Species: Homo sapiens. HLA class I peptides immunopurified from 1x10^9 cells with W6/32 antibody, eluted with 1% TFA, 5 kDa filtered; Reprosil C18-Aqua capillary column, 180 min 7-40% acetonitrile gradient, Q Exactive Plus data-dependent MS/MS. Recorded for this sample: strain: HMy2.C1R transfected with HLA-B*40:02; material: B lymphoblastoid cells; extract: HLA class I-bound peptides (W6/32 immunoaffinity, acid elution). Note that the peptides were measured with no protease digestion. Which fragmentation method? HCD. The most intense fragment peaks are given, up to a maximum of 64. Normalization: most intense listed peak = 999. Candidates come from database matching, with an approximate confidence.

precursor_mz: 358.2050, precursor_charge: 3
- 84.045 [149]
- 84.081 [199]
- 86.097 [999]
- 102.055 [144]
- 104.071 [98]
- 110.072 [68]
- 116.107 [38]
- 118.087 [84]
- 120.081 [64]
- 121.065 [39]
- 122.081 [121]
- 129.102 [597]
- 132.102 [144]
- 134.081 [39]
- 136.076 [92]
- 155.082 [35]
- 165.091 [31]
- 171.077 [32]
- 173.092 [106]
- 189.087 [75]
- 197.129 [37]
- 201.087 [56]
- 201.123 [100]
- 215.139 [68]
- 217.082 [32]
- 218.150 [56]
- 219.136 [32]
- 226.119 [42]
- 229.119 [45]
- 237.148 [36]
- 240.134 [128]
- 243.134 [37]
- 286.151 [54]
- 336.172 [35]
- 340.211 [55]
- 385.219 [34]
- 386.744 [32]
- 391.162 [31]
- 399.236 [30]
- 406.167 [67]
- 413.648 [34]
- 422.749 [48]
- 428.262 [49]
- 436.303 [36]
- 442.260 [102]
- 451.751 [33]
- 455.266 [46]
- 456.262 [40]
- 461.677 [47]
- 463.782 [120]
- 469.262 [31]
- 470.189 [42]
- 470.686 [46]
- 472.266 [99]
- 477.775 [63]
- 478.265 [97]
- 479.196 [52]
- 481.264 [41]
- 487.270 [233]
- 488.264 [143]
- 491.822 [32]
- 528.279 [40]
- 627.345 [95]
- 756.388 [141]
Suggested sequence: VERLEVEKA (98%)
PTMs: none; Theoretical neutral mass: 1071.5924 Da; Cleavages seen: 5 of 8; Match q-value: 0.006
Annotated peaks:
- 84.045 [149] <E-H2O immonium>
- 84.081 [199] <K-NH3 immonium>
- 86.097 [999] <L/I immonium>
- 102.055 [144] <E immonium>
- 104.071 [98] <unassigned>
- 110.072 [68] <unassigned>
- 116.107 [38] <unassigned>
- 118.087 [84] <unassigned>
- 120.081 [64] <unassigned>
- 121.065 [39] <unassigned>
- 122.081 [121] <unassigned>
- 129.102 [597] <unassigned>
- 132.102 [144] <unassigned>
- 134.081 [39] <unassigned>
- 136.076 [92] <unassigned>
- 155.082 [35] <unassigned>
- 165.091 [31] <unassigned>
- 171.077 [32] <unassigned>
- 173.092 [106] <unassigned>
- 189.087 [75] <unassigned>
- 197.129 [37] <unassigned>
- 201.087 [56] <unassigned>
- 201.123 [100] <a2>
- 215.139 [68] <unassigned>
- 217.082 [32] <unassigned>
- 218.150 [56] <y2>
- 219.136 [32] <unassigned>
- 226.119 [42] <unassigned>
- 229.119 [45] <b2>
- 237.148 [36] <unassigned>
- 240.134 [128] <unassigned>
- 243.134 [37] <unassigned>
- 286.151 [54] <unassigned>
- 336.172 [35] <unassigned>
- 340.211 [55] <unassigned>
- 385.219 [34] <b3>
- 386.744 [32] <unassigned>
- 391.162 [31] <unassigned>
- 399.236 [30] <int ERL>
- 406.167 [67] <unassigned>
- 413.648 [34] <unassigned>
- 422.749 [48] <y7^2>
- 428.262 [49] <unassigned>
- 436.303 [36] <unassigned>
- 442.260 [102] <unassigned>
- 451.751 [33] <unassigned>
- 455.266 [46] <unassigned>
- 456.262 [40] <unassigned>
- 461.677 [47] <unassigned>
- 463.782 [120] <unassigned>
- 469.262 [31] <unassigned>
- 470.189 [42] <unassigned>
- 470.686 [46] <unassigned>
- 472.266 [99] <unassigned>
- 477.775 [63] <unassigned>
- 478.265 [97] <y8-H2O^2>
- 479.196 [52] <unassigned>
- 481.264 [41] <unassigned>
- 487.270 [233] <y8^2>
- 488.264 [143] <unassigned>
- 491.822 [32] <unassigned>
- 528.279 [40] <int ERLE>
- 627.345 [95] <b5>
- 756.388 [141] <unassigned>